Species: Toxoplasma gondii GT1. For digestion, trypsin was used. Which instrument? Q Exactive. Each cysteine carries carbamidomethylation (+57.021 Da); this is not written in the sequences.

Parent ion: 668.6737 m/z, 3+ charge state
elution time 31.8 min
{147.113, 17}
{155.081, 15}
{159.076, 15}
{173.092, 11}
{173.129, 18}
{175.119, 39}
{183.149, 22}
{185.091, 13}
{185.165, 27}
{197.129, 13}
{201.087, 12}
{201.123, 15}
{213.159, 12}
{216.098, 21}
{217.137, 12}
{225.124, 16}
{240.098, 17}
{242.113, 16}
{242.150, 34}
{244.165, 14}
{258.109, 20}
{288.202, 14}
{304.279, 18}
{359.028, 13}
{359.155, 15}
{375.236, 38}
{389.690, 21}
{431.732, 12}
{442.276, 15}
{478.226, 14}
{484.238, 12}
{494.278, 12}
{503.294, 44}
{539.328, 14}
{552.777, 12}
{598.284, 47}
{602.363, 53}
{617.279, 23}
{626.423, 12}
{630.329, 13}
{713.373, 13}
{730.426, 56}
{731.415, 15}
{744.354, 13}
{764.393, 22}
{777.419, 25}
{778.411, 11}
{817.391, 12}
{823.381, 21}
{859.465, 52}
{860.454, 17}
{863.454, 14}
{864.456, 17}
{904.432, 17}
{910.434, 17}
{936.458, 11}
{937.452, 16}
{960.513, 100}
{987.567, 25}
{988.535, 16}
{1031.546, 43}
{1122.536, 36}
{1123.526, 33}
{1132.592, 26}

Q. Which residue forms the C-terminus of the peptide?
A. Arginine [R].

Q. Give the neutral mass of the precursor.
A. With 1.00728 as the proton mass, (m/z − 1.00728) × 3 = 2002.999 Da.

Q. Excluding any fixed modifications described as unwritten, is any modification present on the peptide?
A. Nope.

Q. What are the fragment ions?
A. 175.119: y1 +R; 288.202: y2 +L; 375.236: y3 +S; 503.294: y4 +Q; 602.363: y5 +V; 730.426: y6 +Q; 859.465: y7 +E; 960.513: y8 +T; 1031.546: y9 +A; 1132.592: y10 +T; 242.150: b2 +LQ; 744.354: b7; 937.452: y17-NH3++; 225.124: b2-NH3; 598.284: b6-NH3; 155.081: internal TA-H2O; 159.076: internal SA; 173.092: internal TA; 173.129: internal SL-CO; 201.087: internal AE; 201.123: internal SL; 216.098: internal NT; 240.098: internal EQ-H2O; 258.109: internal EQ; 359.155: internal EQT

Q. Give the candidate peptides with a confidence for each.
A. LQNTSAEQTATEQVQSLR
ID confidence: 99%

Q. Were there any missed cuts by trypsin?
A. It has none.